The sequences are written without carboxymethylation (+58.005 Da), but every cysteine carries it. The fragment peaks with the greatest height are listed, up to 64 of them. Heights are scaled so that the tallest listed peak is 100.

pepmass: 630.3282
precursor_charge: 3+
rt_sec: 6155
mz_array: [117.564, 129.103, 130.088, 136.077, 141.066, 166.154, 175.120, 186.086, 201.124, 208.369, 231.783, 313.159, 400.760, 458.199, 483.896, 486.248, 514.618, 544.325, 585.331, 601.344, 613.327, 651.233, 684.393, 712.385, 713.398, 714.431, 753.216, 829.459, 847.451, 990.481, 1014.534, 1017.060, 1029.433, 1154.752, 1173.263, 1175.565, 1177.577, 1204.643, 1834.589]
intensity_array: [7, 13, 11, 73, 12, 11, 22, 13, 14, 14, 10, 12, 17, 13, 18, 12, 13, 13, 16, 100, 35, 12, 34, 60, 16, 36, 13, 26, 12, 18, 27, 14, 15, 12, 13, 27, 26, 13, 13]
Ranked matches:
1) VRPCVVYGGADIGQQIR (90%)
Modified residues: only the fixed ones; Theoretical neutral mass: 1887.9625 Da; Share of listed intensity explained: 52%
Matched peaks: y1 at 175.12; y4 at 544.33; y5 at 601.34; y6 at 714.43; y7 at 829.46; y10 at 1014.53; b6 at 712.39; b11 at 1175.57; b9-H2O^2 at 486.25; a6 at 684.39; imm Y at 136.08

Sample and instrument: Material from Homo sapiens was analysed. Sample conditions: material: immortalized podocytes, streptavidin pulldown; treatment: BioID bait Cdc42; genotype: nucleotide-free mutant. For digestion, trypsin was used. The instrument used was Orbitrap Fusion.